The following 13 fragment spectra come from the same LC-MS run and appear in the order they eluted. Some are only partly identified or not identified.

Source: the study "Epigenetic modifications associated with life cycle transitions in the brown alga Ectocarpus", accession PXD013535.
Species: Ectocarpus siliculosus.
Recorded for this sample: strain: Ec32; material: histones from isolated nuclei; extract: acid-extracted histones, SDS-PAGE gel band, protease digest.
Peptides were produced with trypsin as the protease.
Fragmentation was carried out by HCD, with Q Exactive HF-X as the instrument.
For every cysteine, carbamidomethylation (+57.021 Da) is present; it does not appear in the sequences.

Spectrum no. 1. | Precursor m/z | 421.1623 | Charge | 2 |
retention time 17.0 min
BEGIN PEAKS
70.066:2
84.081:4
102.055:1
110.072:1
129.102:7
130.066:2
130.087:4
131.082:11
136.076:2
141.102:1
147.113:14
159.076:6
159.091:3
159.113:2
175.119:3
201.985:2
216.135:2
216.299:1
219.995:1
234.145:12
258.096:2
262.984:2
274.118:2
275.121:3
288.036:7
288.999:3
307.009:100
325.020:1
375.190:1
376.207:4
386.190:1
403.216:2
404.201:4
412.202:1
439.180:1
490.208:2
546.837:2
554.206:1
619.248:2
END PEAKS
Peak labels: nothing assigned
Rank 1: none found
Neutral mass: 840.310 Da

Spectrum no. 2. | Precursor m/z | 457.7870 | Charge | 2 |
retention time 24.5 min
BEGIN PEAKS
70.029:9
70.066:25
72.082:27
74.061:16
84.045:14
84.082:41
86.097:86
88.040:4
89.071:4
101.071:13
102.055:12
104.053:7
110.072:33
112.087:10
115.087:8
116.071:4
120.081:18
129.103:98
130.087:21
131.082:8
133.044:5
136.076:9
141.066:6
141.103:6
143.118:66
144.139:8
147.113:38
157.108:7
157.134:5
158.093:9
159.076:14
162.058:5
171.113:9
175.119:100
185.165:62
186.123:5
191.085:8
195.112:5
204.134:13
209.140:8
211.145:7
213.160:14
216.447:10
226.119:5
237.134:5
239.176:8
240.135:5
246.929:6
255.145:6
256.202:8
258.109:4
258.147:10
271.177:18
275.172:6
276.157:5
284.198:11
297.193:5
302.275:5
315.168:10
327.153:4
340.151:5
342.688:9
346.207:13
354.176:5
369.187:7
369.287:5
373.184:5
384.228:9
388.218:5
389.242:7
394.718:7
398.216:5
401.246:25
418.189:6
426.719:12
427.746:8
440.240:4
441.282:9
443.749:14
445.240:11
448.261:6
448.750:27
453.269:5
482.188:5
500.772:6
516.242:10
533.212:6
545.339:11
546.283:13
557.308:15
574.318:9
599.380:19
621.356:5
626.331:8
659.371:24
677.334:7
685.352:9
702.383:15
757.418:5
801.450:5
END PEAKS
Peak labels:
mz,ion
147.113,y1 +K
204.134,y2 +G
388.218,y4 +PS
445.240,y5 +G
546.283,y6 +T
659.371,y7 +L
401.246,y8²⁺ +K[Methyl]
256.202,b2 +LK[Methyl]
369.287,b3 +L
129.103,y1-H2O
130.087,y1-NH3
186.123,y2-H2O
239.176,b2-NH3
70.066,imm(P)
74.061,imm(T)
84.082,imm(K-NH3)
86.097,imm(L/I)
Rank 1: LK[Methyl]LTGPSGK (98%)
Cleavages seen: 7 of 8
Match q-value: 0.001
Neutral mass: 913.559 Da
Order taken from the database: P6-S7

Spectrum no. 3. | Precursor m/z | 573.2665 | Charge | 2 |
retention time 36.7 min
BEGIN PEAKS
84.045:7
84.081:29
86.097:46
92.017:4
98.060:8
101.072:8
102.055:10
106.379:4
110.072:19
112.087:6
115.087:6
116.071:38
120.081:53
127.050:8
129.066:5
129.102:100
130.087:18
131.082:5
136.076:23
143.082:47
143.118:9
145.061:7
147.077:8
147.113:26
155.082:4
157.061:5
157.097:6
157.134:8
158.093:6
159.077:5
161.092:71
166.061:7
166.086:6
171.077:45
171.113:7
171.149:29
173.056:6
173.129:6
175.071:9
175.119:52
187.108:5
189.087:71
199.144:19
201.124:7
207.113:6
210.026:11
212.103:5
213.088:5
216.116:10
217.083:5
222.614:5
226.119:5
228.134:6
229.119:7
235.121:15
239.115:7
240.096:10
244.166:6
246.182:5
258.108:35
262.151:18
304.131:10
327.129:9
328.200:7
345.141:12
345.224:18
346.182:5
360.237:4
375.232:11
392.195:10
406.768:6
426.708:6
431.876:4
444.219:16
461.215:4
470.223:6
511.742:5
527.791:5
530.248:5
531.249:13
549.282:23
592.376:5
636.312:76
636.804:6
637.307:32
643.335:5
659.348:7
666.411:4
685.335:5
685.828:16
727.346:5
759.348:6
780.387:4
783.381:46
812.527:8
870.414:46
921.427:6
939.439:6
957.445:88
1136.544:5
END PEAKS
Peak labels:
mz,ion
549.282,y4
636.312,y5 +S
783.381,y6 +F
392.195,y6²⁺
870.414,y7 +S
957.445,y8 +S
189.087,b2 +ST
426.708,y7-H2O²⁺
939.439,y8-H2O
470.223,y8-H2O²⁺
171.077,b2-H2O
258.108,b3-H2O
345.141,b4-H2O
161.092,a2
147.077,internal SS-CO
157.061,internal SS-H2O
173.129,internal LS-CO
175.071,internal SS
201.124,internal LS
86.097,imm(L/I)
120.081,imm(F)
Rank 1: STSSFSCLSR[Methyl] (90%)
Cleavages seen: 5 of 9
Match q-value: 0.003
Neutral mass: 1144.518 Da
Order taken from the database: S1-T2, C7-R10

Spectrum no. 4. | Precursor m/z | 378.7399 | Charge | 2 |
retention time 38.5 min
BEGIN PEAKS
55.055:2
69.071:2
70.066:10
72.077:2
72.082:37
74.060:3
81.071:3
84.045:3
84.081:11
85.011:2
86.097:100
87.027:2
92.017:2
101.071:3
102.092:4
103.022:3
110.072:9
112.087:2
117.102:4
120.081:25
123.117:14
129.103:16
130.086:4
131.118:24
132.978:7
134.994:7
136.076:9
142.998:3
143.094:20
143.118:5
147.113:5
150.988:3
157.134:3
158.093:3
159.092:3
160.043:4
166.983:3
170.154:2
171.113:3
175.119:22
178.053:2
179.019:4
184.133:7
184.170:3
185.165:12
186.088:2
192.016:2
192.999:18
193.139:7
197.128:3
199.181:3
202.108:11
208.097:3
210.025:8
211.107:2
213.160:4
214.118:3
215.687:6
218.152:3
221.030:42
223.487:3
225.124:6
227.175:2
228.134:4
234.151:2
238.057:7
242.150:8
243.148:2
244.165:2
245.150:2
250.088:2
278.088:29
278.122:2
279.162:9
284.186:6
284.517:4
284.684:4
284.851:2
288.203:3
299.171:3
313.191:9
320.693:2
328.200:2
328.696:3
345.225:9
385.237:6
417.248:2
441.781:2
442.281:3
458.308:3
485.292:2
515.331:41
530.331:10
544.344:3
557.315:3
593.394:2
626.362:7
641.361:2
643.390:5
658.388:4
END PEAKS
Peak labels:
mz,ion
175.119,y1 +R
288.203,y2 +L
345.225,y3 +G
458.308,y4 +L
515.331,y5 +G
643.390,y6 +Q
242.150,b2 +LQ
299.171,b3 +G
158.093,y1-NH3
328.200,y3-NH3
626.362,y6-NH3
225.124,b2-NH3
228.134,internal GLG
84.045,imm(Q-NH3)
86.097,imm(L/I)
101.071,imm(Q)
112.087,imm(R-NH3)
Rank 1: LQGLGLR (90%)
Cleavages seen: 6 of 6
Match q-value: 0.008
Neutral mass: 755.465 Da
Order taken from the database: none

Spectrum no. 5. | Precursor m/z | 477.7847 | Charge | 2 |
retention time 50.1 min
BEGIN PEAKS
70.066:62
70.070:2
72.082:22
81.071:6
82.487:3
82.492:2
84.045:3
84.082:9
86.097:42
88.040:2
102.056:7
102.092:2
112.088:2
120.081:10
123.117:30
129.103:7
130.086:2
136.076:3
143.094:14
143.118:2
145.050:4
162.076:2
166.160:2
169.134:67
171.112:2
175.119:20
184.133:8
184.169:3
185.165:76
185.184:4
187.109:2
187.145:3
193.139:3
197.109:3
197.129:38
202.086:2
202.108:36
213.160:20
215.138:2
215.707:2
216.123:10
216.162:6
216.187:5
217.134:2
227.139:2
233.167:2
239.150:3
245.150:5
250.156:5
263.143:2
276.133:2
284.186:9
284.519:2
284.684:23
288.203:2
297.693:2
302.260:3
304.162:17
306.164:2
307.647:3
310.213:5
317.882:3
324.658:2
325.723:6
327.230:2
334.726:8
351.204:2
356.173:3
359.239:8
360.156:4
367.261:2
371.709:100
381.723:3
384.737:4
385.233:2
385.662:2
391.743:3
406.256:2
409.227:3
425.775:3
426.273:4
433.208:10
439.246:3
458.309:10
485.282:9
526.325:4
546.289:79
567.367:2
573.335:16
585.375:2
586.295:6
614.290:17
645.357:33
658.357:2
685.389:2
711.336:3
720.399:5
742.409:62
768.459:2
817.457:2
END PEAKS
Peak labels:
mz,ion
175.119,y1 +R
304.162,y2 +E
433.208,y3 +E
546.289,y4 +L
645.357,y5 +V
742.409,y6 +P
371.709,y6²⁺
213.160,b2 +LV
310.213,b3 +P
185.165,a2
169.134,internal VP-CO
197.129,internal VP
70.066,imm(P)
72.082,imm(V)
84.045,imm(E-H2O)
86.097,imm(L/I)
102.056,imm(E)
112.088,imm(R-NH3)
Rank 1: LVPVLEER (85%)
Cleavages seen: 6 of 7
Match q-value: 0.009
Neutral mass: 953.555 Da
Order taken from the database: L1-V2
Probably mixed in: VRDNEPFDVALR, charge 3, m/z 477.58; its peaks: y2 288.203, y3 359.239, y4 458.309, y5 573.335, b5 614.290, y7 817.457

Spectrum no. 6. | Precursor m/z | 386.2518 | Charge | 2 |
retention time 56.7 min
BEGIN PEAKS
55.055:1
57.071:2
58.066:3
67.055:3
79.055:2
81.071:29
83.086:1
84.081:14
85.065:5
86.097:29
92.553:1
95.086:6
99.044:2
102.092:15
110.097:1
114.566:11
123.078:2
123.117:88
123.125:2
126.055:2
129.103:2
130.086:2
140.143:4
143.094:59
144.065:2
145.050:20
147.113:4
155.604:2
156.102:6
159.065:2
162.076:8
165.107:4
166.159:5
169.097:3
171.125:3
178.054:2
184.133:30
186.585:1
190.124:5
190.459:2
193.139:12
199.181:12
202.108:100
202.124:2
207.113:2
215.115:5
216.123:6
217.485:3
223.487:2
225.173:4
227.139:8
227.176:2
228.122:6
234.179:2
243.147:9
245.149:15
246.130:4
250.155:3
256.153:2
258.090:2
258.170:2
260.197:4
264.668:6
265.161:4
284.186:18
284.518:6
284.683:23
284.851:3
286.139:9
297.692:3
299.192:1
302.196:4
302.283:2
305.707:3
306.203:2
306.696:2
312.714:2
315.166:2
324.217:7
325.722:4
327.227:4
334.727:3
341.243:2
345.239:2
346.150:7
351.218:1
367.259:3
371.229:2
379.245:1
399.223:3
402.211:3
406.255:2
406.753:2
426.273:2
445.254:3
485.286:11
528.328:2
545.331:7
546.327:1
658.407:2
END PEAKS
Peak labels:
mz,ion
147.113,y1 +K
260.197,y2 +I
545.331,y5 +GDI
658.407,y6 +L
227.176,b2 +LL
399.223,b4 +GD
129.103,y1-H2O
130.086,y1-NH3
199.181,a2
371.229,a4
84.081,imm(K-NH3)
86.097,imm(L/I)
Rank 1: LLGDIIK (60%)
Neutral mass: 770.489 Da

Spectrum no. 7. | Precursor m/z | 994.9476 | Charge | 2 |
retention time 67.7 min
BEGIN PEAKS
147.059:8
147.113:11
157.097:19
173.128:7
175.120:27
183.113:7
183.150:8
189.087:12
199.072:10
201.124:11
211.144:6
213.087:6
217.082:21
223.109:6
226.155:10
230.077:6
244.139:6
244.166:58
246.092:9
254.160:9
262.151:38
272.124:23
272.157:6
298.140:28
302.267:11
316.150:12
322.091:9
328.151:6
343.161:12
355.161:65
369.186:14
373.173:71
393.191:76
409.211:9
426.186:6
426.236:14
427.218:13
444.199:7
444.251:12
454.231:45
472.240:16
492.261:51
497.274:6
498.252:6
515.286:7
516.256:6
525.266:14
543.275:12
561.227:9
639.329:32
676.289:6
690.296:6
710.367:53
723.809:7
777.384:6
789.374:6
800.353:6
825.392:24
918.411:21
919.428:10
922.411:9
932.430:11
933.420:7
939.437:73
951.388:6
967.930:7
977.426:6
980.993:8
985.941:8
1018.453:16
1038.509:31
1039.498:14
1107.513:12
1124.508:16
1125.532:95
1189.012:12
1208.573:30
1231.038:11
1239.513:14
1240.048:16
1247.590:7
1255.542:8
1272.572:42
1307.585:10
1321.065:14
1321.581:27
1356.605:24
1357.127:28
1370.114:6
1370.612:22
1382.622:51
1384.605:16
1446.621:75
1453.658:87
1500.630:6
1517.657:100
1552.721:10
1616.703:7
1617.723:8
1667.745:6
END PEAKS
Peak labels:
mz,ion
175.120,y1 +R
262.151,y2 +S
393.191,y3 +M
492.261,y4 +V
639.329,y5 +F
710.367,y6 +A
1446.621,y12
723.809,y12²⁺
1517.657,y13 +A
157.097,b2 +GV
272.124,b3 +D
373.173,b4 +T
472.240,b5 +V
543.275,b6 +A
244.139,y2-H2O
1382.622,y12-CH4SO
1453.658,y13-CH4SO
1500.630,y13-NH3
1552.721,y14-CH4SO
800.353,y14-NH3²⁺
355.161,b4-H2O
454.231,b5-H2O
525.266,b6-H2O
515.286,a6
985.941,precursor-H2O²⁺
298.140,internal VDT-H2O
316.150,internal VDT
343.161,internal VND[Methyl]
Rank 1: GVDTVACM[Oxidation]SVND[Methyl]AFVMSR (75%)
Neutral mass: 1987.881 Da

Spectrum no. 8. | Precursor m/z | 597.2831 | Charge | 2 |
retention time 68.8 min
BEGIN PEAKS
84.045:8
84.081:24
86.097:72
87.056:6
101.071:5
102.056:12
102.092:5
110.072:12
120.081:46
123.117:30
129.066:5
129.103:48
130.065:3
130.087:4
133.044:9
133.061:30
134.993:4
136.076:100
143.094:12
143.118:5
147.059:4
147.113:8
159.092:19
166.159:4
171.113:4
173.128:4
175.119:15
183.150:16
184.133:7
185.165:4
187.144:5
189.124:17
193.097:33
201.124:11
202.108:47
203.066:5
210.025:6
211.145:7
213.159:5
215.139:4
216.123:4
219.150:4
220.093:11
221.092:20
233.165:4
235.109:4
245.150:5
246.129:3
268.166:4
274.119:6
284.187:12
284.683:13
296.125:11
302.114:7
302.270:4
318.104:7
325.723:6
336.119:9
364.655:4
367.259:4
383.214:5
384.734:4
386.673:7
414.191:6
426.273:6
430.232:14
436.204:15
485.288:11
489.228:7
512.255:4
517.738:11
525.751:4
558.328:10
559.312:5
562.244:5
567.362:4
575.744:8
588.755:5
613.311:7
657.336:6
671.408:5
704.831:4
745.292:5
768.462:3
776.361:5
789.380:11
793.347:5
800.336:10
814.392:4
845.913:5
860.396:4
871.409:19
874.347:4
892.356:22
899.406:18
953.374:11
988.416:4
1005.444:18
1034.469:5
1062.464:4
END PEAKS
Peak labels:
mz,ion
189.124,y2 +VA
745.292,b7
892.356,b8 +F
1005.444,b9 +L
171.113,y2-H2O
874.347,b8-H2O
988.416,b9-NH3
86.097,imm(L/I)
87.056,imm(N)
110.072,imm(H)
120.081,imm(F)
Rank 1: GNDSHSFFLVA (30%)
Neutral mass: 1192.552 Da

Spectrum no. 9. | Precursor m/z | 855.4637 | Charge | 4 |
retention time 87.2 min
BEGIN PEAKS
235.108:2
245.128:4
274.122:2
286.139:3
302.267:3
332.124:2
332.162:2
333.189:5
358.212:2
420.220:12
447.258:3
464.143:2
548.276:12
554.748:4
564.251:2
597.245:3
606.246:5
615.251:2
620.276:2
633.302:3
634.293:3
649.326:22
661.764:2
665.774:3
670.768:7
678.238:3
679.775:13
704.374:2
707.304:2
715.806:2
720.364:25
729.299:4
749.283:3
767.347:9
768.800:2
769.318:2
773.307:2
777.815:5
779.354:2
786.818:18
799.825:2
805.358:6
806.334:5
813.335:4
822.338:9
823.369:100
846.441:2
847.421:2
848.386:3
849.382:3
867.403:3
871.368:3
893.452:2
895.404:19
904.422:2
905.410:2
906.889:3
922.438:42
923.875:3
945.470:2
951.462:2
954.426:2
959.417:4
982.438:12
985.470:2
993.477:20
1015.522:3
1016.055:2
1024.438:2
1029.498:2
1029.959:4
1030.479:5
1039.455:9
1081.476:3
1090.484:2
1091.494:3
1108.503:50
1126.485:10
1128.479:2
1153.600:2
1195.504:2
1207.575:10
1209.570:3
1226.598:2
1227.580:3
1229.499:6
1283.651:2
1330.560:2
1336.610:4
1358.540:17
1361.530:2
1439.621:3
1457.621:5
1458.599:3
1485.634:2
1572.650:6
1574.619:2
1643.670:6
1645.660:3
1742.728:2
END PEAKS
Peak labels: nothing assigned
Rank 1: no confident match
Neutral mass: 3417.826 Da

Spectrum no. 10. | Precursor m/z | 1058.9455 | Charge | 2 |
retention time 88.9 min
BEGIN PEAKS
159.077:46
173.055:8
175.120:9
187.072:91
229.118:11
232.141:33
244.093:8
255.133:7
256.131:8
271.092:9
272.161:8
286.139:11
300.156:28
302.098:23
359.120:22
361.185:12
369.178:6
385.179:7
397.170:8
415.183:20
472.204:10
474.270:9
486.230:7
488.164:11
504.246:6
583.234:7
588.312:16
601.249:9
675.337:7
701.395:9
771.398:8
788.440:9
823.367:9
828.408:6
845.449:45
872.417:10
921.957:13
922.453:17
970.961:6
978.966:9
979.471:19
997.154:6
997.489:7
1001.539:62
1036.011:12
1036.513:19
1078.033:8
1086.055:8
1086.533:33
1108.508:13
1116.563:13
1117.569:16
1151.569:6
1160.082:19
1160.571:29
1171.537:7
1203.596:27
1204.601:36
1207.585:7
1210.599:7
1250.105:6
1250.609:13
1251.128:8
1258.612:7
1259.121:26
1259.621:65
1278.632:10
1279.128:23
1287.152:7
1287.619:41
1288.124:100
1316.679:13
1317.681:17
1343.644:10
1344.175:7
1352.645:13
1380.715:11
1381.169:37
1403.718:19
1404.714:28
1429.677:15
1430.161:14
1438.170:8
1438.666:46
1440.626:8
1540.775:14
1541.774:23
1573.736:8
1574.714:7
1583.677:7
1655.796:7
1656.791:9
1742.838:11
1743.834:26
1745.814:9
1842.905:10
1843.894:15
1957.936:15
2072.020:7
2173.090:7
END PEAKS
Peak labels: nothing assigned
Rank 1: unassigned
Neutral mass: 2115.876 Da

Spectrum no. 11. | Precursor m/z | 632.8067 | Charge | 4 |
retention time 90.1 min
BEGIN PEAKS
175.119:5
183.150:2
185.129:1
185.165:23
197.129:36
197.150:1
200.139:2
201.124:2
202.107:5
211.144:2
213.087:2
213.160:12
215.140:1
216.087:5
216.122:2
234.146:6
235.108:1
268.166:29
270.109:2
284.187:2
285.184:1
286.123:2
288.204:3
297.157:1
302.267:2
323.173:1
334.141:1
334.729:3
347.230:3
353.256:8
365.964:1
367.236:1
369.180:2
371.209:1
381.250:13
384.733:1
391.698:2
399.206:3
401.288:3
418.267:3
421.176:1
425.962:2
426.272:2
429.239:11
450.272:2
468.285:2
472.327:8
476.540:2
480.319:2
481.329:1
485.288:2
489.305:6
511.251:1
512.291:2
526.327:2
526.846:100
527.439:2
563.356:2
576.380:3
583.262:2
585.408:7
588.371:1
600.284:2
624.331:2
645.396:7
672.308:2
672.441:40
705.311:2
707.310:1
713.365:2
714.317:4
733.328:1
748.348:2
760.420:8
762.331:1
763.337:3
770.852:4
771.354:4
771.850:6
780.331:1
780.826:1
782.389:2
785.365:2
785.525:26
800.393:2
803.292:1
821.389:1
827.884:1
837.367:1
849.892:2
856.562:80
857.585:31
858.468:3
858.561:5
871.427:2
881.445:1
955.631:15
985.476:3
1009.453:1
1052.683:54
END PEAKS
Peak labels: nothing assigned
Rank 1: unknown
Neutral mass: 2527.198 Da
Seems to contain ions of: IVPVAISLALLR, charge 2, m/z 632.92; its peaks: y1 175.119, b2 213.160, y2 288.204, y3 401.288, y4 472.327, b5 480.319, y5 585.408, y6 672.441, y7 785.525, y8 856.562, y9 955.631, y10 1052.683

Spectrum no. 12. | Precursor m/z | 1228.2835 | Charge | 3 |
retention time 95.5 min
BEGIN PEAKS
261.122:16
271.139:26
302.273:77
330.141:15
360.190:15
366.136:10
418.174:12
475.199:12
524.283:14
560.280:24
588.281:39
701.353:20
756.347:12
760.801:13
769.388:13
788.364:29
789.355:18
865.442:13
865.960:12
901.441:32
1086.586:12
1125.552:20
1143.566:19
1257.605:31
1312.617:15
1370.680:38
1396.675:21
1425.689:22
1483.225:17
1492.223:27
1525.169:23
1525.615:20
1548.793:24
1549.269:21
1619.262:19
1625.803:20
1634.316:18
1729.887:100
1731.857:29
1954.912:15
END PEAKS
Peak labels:
mz,ion
788.364,y7
901.441,y8 +L
1143.566,y10 +EI
1257.605,y11 +N
1370.680,y12 +I
1729.887,y15 +PYV
865.442,y15²⁺
271.139,b3 +AAQ
418.174,b4 +M[Oxidation]
475.199,b5 +G
588.281,b6 +I
701.353,b7 +L
1125.552,y10-H2O
1483.225,y26-NH3²⁺
560.280,a6
261.122,internal LM[Oxidation]
330.141,internal NNT
360.190,internal LM[Oxidation]V
Rank 1: AAQM[Oxidation]GILGLM[Oxidation]VHEQINNTPYVINEILGSHVQFN (90%)
Cleavages seen: 11 of 32
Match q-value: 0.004
Neutral mass: 3681.829 Da
Order taken from the database: A1-Q3, G8-T18, P19-V21, E24-I25, G27-N33

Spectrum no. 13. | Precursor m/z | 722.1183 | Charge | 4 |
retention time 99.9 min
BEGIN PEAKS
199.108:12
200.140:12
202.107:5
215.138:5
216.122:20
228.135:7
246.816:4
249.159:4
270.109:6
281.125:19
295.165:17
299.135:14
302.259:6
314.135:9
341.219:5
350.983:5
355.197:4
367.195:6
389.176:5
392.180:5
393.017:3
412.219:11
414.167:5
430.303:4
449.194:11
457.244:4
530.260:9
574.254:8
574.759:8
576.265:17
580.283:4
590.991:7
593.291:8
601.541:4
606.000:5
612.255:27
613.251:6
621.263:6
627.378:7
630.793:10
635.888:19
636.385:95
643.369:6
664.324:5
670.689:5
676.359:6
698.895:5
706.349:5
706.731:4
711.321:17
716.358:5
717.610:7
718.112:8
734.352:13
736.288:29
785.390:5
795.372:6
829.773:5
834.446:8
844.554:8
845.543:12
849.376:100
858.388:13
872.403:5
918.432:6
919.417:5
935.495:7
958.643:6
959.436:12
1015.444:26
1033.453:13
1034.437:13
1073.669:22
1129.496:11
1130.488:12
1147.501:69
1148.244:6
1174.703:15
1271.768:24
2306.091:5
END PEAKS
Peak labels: nothing assigned
Rank 1: not identified
Neutral mass: 2884.444 Da